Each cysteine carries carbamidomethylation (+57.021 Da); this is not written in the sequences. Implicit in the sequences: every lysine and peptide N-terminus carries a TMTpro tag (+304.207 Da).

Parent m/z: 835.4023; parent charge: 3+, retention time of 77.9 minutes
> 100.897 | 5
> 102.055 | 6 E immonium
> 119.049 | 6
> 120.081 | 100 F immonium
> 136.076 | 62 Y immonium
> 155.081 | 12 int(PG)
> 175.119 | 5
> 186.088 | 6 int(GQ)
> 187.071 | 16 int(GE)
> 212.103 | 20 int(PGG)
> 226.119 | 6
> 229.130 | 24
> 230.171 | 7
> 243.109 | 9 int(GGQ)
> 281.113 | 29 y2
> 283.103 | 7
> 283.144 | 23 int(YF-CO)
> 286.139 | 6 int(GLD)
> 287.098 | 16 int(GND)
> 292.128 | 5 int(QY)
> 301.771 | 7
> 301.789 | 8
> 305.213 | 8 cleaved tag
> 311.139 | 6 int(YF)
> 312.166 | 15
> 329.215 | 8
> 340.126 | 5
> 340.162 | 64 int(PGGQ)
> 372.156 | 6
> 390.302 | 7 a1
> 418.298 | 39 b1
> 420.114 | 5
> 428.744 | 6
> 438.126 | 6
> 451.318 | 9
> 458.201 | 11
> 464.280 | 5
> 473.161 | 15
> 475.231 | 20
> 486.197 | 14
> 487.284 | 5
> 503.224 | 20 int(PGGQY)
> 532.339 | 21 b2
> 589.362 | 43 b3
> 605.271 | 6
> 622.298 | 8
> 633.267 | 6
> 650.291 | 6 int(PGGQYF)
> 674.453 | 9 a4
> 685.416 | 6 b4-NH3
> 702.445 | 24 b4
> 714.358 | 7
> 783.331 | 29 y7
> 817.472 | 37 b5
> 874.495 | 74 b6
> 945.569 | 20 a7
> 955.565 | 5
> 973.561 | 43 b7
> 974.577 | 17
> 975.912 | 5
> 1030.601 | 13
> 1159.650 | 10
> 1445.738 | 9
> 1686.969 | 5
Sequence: INGLDGVGEGNDLYPGGQYFD [0.99]
Mods: only the fixed ones | Chemical formula: C105[13C]7H163N25[15N]2O38 | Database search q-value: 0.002 | Protein match: Chlorophyll a-b binding protein 3, chloroplastic (LHCB3, Q9S7M0) | Residues: 175-195 | Species: Arabidopsis thaliana | Measured neutral mass: 2503.185 Da | Specificity: one end was not made by the enzyme

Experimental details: The sample originates from Arabidopsis thaliana. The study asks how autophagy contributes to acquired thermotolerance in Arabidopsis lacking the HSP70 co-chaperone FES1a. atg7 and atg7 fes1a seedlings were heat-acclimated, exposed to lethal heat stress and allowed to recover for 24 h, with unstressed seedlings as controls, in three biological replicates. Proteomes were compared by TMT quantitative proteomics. Proteins were subjected to digestion with trypsin. For these measurements the instrument was Q Exactive HF and fragmentation was done by HCD.